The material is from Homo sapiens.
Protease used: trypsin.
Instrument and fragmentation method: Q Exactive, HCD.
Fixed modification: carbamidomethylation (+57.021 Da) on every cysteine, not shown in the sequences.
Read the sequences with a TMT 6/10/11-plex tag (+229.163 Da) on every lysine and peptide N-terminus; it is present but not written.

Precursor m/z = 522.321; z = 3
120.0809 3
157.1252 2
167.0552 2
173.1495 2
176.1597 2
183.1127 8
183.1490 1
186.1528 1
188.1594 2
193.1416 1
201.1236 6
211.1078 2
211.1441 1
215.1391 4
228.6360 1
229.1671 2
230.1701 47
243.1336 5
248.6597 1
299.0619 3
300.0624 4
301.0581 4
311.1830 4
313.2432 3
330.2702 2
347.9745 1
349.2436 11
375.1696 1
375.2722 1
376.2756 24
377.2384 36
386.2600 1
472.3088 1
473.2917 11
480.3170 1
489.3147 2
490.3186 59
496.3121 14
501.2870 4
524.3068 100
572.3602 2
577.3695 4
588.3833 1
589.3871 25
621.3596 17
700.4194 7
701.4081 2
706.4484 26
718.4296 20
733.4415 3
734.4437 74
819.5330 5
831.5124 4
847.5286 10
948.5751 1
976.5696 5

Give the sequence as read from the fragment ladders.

Neutral mass 1563.941 Da (precursor m/z 522.321, 3+).

Starting from water plus a proton (19.018), the y series reads from the C-terminus:
y1 376.2756: +357.2578 = K(+229.16)
y2 490.3186: +114.0430 = N
y3 589.3871: +99.0685 = V
y4 718.4296: +129.0425 = E
y5 831.5124: +113.0828 = L/I
From the last y ion to the whole peptide (MH+): 733.44 = an unread stretch

Start at 1.007 (a proton) and follow the b series from the N-terminus:
b1 377.2384: +376.2311 = F with the terminal +229.16
b2 524.3068: +147.0684 = F
b3 621.3596: +97.0528 = P
b4 734.4437: +113.0841 = L/I
b5 847.5286: +113.0849 = L/I
b6 976.5696: +129.0410 = E
Remaining mass between the last b ion and MH+ - H2O: 570.37 = an unread stretch

The peptide matched here is FFPLIEVNK; its mass is calculated as 1563.943 Da. The mass differences alone cannot distinguish L from I.

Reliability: 99%
Interpreted peaks: imm(F) = 120.0809, internal PL-CO = 183.1490, internal PL = 211.1441, internal IE-CO = 215.1391, whole tag = 230.1701, internal IE = 243.1336, a(1) = 349.2436, y(1) = 376.2756, b(1) = 377.2384, y(2)-H2O = 472.3088, y(2)-NH3 = 473.2917, y(2) = 490.3186, a(2) = 496.3121, b(2) = 524.3068, y(3)-NH3 = 572.3602, y(3) = 589.3871, b(3) = 621.3596, y(4)-H2O = 700.4194, y(4)-NH3 = 701.4081, a(4) = 706.4484, y(4) = 718.4296, b(4) = 734.4437, a(5) = 819.5330, y(5) = 831.5124, b(5) = 847.5286, a(6) = 948.5751, b(6) = 976.5696